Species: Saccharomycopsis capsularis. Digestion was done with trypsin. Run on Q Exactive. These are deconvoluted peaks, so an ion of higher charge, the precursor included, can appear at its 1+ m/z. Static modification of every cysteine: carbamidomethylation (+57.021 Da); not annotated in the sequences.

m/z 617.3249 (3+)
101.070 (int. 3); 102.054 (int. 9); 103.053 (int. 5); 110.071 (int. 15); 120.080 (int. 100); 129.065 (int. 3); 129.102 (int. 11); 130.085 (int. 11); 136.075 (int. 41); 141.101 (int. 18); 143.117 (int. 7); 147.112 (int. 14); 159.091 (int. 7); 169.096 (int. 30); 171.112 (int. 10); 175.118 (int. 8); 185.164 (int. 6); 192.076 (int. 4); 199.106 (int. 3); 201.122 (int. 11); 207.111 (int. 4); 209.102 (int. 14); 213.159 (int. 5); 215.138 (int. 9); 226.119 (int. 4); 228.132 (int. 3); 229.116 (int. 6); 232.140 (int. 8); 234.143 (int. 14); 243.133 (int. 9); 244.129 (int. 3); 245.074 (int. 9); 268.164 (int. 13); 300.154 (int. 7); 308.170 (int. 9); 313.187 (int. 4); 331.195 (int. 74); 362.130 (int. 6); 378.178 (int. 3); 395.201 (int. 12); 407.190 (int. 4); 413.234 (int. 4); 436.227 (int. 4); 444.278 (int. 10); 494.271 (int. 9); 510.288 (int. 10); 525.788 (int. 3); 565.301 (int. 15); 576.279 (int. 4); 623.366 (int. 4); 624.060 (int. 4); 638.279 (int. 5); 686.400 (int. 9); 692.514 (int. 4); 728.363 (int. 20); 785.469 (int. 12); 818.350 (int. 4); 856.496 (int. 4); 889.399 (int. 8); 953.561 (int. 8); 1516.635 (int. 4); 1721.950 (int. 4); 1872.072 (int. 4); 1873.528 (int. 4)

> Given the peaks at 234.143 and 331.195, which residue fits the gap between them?
The difference is 97.052, which corresponds to proline (P), residue mass 97.053.

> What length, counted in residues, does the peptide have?
A total of 17 residues.

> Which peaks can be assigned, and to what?
y_1 147.112 | y_2 234.143 | y_3 331.195 | y_4 444.278 | y_6 686.400 | y_7 785.469 | y_9 953.561 | b_2 229.116 | y_1-H2O 129.102 | y_1-NH3 130.085 | y_3-H2O 313.187 | a_2 201.122 | internal PA-CO 141.101 | internal AV-CO 143.117 | internal PA 169.096 | internal AV 171.112 | internal VL-CO 185.164 | internal VL 213.159 | internal LE-CO 215.138 | internal LE 243.133 | internal TAA 244.129 | internal ED 245.074 | internal PAV 268.164 | internal YTAA 407.190 | internal AVLE 413.234 | internal PAVLE 510.288 | internal PAVLEI 623.366 | immonium E 102.054 | immonium F 120.080 | immonium Y 136.075

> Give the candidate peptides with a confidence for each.
VEDYTAAFPAVLEIPSK - 0.99

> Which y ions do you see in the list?
y1, y2, y3, y4, y6, y7 and y9.

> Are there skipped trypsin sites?
No missed cleavages.